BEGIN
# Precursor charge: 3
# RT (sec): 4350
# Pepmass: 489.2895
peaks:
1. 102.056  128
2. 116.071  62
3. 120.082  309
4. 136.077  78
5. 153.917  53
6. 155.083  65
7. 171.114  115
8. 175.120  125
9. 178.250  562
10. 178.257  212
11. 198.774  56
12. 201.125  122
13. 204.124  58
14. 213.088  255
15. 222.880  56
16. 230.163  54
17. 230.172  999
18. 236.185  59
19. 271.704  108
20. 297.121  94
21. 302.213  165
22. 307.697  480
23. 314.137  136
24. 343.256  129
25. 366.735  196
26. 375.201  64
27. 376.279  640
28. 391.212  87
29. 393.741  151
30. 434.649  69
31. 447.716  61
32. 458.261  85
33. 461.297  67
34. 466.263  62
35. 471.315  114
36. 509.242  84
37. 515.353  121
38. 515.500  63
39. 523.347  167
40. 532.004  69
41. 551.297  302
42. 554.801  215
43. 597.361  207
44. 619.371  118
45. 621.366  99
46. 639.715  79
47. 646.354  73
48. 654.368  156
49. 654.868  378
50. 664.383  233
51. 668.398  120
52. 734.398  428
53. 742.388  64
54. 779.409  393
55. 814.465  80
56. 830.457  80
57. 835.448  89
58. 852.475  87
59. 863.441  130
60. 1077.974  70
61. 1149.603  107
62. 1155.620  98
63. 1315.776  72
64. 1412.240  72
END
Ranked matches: {"[+229.1629]-LFEDEARK[+229.1629]": "95%"}
Theoretical neutral mass: 1464.8342 Da
Precursor error: +8.5 ppm
Backbone bonds with an ion: 5 of 7
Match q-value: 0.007
Residues whose order the peaks leave open: F2-E3, A6-R7
Ion assignments: E immonium 102.056, F immonium 120.082, whole tag 230.172, y3++ 302.213, b1+ 343.256, y4++ 366.735, y1+ 376.279, y2-NH3+ 515.353, b3+ 619.371, b4+ 734.398, y5-NH3+ 830.457, a5+ 835.448, b5+ 863.441

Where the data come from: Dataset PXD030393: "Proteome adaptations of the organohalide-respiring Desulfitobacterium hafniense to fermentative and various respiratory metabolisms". The sample analysed here came from Desulfitobacterium hafniense DCB-2. The sample: strain: DCB-2; material: cells; extract: OFF-Gel peptide fraction; fraction: 03. Protease for the digest: trypsin. Setup: Orbitrap Fusion Lumos, HCD.